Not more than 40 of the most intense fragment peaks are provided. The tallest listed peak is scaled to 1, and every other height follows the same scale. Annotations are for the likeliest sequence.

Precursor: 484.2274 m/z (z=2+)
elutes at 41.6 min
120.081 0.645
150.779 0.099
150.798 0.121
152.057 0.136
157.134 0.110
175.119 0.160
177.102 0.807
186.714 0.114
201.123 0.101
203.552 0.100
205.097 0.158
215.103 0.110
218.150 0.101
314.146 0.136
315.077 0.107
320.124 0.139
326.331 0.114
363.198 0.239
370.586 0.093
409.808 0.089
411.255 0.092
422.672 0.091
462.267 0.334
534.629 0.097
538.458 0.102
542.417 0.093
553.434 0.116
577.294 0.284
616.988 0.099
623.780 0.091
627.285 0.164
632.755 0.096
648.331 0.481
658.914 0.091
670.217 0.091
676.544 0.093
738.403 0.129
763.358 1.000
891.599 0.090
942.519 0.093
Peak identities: 175.119 = y1 +R; 363.198 = y3 +ST; 462.267 = y4 +V; 577.294 = y5 +D; 648.331 = y6 +A; 763.358 = y7 +D; 205.097 = b2 +GF; 320.124 = b3 +D; 177.102 = a2; 215.103 = int(DV); 120.081 = imm. F
Call: GFDADVSTR - 99%
Calculated monoisotopic mass: 966.4407 Da | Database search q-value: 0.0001 | Protein match: Mg-protoporphyrin IX chelatase (CHLRE_05g242000v5, A8I531) | Location: 73-81

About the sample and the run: The sample was prepared from Chlamydomonas reinhardtii. Conditions of this sample: material: soluble secretome of mating gametes; extract: SDS-PAGE gel slice, tryptic digest. The enzyme used for digestion was trypsin. The experiment used Orbitrap Fusion as its mass spectrometer.